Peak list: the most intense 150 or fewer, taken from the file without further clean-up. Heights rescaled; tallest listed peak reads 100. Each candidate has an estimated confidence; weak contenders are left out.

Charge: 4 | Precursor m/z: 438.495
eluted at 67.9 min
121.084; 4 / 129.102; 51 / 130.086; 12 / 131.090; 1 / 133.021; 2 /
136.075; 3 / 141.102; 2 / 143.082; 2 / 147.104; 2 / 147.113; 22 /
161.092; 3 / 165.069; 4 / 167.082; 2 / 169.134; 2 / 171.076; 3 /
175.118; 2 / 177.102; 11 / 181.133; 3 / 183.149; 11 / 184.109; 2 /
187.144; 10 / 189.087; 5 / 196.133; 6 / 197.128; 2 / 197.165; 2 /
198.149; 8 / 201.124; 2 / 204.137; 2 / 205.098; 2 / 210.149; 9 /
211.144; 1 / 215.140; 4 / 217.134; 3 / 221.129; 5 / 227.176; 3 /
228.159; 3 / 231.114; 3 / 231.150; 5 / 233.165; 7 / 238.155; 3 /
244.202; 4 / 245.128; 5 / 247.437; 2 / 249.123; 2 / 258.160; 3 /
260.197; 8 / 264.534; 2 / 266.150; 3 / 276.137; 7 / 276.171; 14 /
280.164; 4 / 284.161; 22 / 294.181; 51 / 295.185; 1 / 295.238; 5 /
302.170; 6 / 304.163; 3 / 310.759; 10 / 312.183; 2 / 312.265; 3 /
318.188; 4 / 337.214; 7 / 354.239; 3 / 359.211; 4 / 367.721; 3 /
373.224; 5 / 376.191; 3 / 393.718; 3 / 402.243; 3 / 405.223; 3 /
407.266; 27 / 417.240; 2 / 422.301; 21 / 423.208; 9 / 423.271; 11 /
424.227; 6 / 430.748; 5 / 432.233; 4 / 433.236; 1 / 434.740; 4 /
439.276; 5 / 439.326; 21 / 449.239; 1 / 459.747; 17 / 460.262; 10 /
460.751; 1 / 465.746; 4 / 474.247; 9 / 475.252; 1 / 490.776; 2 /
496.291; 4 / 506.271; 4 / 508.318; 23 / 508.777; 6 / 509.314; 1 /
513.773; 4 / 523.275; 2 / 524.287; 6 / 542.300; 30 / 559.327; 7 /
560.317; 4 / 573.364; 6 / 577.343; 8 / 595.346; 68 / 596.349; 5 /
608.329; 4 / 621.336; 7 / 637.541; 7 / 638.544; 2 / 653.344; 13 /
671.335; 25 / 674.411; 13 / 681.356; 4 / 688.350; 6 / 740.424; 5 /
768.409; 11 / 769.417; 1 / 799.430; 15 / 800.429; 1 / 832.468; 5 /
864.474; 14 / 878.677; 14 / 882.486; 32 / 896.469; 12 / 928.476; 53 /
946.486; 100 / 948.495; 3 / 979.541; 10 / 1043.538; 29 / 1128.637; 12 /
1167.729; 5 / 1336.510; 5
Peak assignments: 147.113 -> y1 | 294.181 -> y2 | 407.266 -> y3 | 204.137 -> y3^2+ | 508.318 -> y4 | 595.346 -> y5 | 276.137 -> b2 | 423.208 -> b3 | 799.430 -> b6 | 946.486 -> b7 | 1043.538 -> b8 | 129.102 -> y1-H2O | 130.086 -> y1-NH3 | 276.171 -> y2-H2O | 577.343 -> y5-H2O | 359.211 -> b3-CH4SO | 882.486 -> b7-CH4SO | 928.476 -> b7-H2O | 979.541 -> b8-CH4SO | 161.092 -> internal-ST-CO | 171.076 -> internal-ST-H2O | 183.149 -> internal-PI-CO | 187.144 -> internal-TL-CO | 189.087 -> internal-ST | 197.128 -> internal-TL-H2O | 201.124 -> internal-IS | 211.144 -> internal-PI | 215.140 -> internal-TL | 217.134 -> internal-FP-CO | 221.129 -> internal-FT-CO | 231.114 -> internal-FT-H2O | 245.128 -> internal-FP | 249.123 -> internal-FT | 284.161 -> internal-IST-H2O | 302.170 -> internal-IST | 373.224 -> internal-KFP | 449.239 -> internal-STLF | 524.287 -> internal-KFTF | 131.090 -> y1-NH3 isotope | 295.185 -> y2 isotope | 596.349 -> y5 isotope | 800.429 -> b6 isotope
Sequence: M[+15.9949]KFTFKFPISTLFK (0.99)
Molecular formula: C87H131N17O19S | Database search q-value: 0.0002 | Protein's organism: Candida albicans

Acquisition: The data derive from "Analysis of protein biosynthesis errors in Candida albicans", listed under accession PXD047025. Organism of origin: Candida albicans. The study develops mass spectrometry and bioinformatics pipelines to detect low-level amino acid misincorporation across the Candida albicans proteome. It compares a wild-type strain with an engineered strain that misincorporates leucine at high levels at CUG codons. Each lysate was split into 8 gel fractions, and the fractions were reinjected using exclusion lists. Experimental condition: strain: T0; genotype: wild type; material: cells; medium: YPD; time: exponential phase (OD 1.0-1.5). Proteins were cut into peptides with trypsin. Tandem mass spectra were obtained on Q Exactive.